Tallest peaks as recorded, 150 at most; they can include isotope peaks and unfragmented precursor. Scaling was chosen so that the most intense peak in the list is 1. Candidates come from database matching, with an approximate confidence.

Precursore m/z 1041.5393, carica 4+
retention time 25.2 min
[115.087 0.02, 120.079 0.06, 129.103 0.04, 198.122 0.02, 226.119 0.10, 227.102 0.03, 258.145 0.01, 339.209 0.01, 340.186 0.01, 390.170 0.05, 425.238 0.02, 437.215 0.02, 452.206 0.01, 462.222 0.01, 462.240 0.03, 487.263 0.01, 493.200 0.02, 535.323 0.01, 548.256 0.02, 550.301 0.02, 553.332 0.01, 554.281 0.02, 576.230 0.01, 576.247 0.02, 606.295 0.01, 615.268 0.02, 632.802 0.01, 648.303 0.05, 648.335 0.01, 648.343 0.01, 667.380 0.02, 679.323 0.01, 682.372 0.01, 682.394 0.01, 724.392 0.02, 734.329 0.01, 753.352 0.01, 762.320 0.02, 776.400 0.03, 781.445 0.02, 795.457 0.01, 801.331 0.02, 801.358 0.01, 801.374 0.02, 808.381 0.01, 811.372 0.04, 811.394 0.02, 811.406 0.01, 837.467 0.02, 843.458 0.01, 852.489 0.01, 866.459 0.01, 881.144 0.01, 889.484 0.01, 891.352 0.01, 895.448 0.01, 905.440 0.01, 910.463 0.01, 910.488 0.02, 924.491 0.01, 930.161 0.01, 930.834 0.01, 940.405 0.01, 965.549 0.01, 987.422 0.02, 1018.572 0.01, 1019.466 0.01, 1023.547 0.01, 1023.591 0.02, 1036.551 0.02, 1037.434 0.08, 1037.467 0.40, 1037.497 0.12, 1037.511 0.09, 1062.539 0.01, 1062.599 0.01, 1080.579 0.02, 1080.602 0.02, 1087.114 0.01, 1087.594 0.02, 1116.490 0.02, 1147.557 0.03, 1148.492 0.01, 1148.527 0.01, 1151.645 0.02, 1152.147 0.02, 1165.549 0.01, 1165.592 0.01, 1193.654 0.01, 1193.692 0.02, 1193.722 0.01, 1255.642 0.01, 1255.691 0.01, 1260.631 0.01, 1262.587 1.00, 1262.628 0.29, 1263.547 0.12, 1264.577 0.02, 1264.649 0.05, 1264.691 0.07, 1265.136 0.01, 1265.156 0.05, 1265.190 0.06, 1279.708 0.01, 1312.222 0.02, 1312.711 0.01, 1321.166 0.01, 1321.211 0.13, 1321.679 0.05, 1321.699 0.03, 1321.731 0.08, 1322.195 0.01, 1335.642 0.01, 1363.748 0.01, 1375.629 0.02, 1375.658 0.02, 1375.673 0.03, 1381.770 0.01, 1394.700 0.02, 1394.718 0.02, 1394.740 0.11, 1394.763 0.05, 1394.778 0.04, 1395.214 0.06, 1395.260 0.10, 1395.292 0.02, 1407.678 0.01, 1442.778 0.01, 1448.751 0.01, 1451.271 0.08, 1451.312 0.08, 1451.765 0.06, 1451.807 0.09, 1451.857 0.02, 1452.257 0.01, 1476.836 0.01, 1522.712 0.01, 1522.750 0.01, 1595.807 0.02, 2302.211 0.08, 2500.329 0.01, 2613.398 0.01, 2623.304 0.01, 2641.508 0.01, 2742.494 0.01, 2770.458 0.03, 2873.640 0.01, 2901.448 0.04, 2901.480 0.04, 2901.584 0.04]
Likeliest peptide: EVKPVLDELGISTLEELGLHEPELFIPQPEYWWEK
Match probability: 0.90
Mods: none | Molecular formula: C196H292N42O58 | Calculated monoisotopic mass: 4162.1191 Da | Precursor mass error: +2.2 ppm | Explained intensity: 54% | Cleavages seen: 20 of 34 | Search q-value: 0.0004 | Neutral mass: 4162.128 Da
Ion assignments: 120.079 [immonium F] | 129.103 [y1-H2O] | 198.122 [internal-PQ-CO] | 226.119 [internal-PQ] | 227.102 [internal-EP] | 258.145 [y2-H2O] | 339.209 [b3-H2O] | 340.186 [b3-NH3] | 390.170 [internal-PEY] | 425.238 [internal-PVLD] | 437.215 [internal-GLHE] | 462.240 [y3] | 535.323 [b5-H2O] | 553.332 [b5] | 554.281 [internal-PVLDE] | 576.247 [internal-PEYW] | 648.303 [y4] | 679.323 [y10-H2O++] | 682.372 [b13-H2O++] | 753.352 [y11-NH3++] | 781.445 [b7] | 801.358 [internal-PQPEYW] | 811.372 [y5] | 843.458 [b23+++] | 881.144 [b24+++] | 910.488 [b8] | 924.491 [b17-H2O++] | 930.161 [b25+++] | 940.405 [y6] | 1018.572 [b19++] | 1019.466 [y7-H2O] | 1023.591 [b9] | 1037.467 [y7] | 1062.599 [b10-H2O] | 1080.602 [b10] | 1087.114 [b20++] | 1148.527 [y8-NH3] | 1165.549 [y8] | 1193.692 [b11] | 1255.642 [b23-H2O++] | 1262.587 [y9] | 1264.649 [b23++] | 1265.156 [b23++ iso1] | 1312.222 [b24-H2O++] | 1321.211 [b24++] | 1363.748 [b13-H2O] | 1375.673 [y10] | 1381.770 [b13] | 1394.740 [b25++] | 1442.778 [b26-NH3++] | 1451.271 [b26++] | 1451.765 [b26++ iso1] | 1452.257 [b26++ iso2] | 1476.836 [b14-H2O] | 1522.750 [y11] | 2302.211 [b21] | 2770.458 [b25-H2O] | 2901.584 [b26]

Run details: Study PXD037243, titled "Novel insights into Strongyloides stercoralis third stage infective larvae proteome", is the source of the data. Sample from Strongyloides stercoralis. Experimental condition: material: infective third-stage larvae (iL3); time: 3 days agar plate culture; extract: RapiGest SF in TEAB lysate, tryptic digest. Cleavage enzyme: trypsin. The mass spectrometer used for acquisition was TripleTOF 5600.